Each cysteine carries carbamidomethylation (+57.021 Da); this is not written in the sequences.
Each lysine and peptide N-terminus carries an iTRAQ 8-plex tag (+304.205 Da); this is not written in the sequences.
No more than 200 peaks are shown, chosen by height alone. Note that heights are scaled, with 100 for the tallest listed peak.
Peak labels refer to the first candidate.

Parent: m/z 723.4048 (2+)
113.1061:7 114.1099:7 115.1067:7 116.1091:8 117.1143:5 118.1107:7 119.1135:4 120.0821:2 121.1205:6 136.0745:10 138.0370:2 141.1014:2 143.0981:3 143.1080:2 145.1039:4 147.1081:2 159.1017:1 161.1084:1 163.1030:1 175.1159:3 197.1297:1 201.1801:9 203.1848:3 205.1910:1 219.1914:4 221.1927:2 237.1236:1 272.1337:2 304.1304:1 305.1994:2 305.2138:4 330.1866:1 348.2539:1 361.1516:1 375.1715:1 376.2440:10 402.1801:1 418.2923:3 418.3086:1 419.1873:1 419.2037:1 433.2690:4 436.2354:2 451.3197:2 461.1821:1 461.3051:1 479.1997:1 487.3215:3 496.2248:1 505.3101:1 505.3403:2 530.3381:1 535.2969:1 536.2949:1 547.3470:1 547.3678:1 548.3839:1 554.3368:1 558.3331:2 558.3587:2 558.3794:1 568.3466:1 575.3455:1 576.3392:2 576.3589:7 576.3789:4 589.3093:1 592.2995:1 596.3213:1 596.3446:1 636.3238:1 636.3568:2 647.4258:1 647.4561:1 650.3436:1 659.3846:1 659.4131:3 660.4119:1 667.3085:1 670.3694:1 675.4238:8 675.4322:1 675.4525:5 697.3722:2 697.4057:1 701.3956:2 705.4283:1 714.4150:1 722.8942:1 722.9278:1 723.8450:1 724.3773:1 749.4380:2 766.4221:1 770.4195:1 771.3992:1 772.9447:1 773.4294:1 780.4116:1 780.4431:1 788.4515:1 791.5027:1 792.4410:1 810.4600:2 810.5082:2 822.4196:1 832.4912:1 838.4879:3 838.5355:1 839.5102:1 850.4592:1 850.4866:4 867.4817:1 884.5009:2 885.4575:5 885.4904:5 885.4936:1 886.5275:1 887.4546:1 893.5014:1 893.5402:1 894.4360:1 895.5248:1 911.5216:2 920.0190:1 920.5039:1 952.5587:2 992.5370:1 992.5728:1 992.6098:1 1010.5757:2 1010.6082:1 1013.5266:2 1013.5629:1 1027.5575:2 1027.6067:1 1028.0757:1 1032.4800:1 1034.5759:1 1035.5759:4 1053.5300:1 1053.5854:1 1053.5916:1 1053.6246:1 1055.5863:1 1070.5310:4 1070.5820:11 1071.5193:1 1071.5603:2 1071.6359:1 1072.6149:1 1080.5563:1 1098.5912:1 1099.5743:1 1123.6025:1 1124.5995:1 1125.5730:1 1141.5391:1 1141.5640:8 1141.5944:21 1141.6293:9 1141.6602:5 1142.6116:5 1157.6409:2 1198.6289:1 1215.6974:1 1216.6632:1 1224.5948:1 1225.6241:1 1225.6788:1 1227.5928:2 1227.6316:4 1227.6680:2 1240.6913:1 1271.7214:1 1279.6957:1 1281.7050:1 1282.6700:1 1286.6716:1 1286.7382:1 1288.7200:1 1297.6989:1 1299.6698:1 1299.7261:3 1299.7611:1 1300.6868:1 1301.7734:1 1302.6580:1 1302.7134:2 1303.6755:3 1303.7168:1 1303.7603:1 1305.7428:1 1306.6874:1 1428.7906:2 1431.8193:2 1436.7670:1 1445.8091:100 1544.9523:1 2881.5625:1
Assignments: 175.1159 y1 | 436.2354 y3 | 535.2969 y4 | 636.3568 y5 | 749.4380 y6 | 850.4866 y7 | 1013.5266 y8 | 1070.5820 y9 | 376.2440 b1 | 433.2690 b2 | 596.3446 b3 | 697.3722 b4 | 810.4600 b5 | 911.5216 b6 | 1010.5757 b7 | 1157.6409 b8 | 272.1337 y2-NH3 | 419.2037 y3-NH3 | 1053.5300 y9-NH3 | 792.4410 b5-H2O | 893.5014 b6-H2O | 992.5728 b7-H2O | 348.2539 a1 | 568.3466 a3 | 136.0745 immonium Y | 305.2138 intact tag | 113.1061 tag reporter | 114.1099 tag reporter | 115.1067 tag reporter | 116.1091 tag reporter | 117.1143 tag reporter | 118.1107 tag reporter | 119.1135 tag reporter | 121.1205 tag reporter
Top candidate: AGYTLTVFNR
Assignment confidence: very high, 99%
Modifications: only the fixed ones | Calculated mass: 1444.7981 Da | Error: -2.1 ppm | Intensity explained: 24% | Cleavages seen: 9 of 9 | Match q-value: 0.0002 | From protein: 3-hydroxyisobutyrate dehydrogenase-like 1, mitochondrial (Ahy_A03g014502, A0A445DY80) | Position in protein: 56-65 | Organism: Arachis hypogaea | Precursor neutral mass: 1444.795 Da | Order not fixed by the main ion series: none

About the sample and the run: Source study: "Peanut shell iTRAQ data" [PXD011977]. Species of origin: Arachis hypogaea. Sample details: run type: fraction series; material: shell; extract: high-pH reversed-phase peptide fraction; itraq channels: mixed treatment conditions. Enzyme used for proteolysis: trypsin. The instrument was TripleTOF 5600.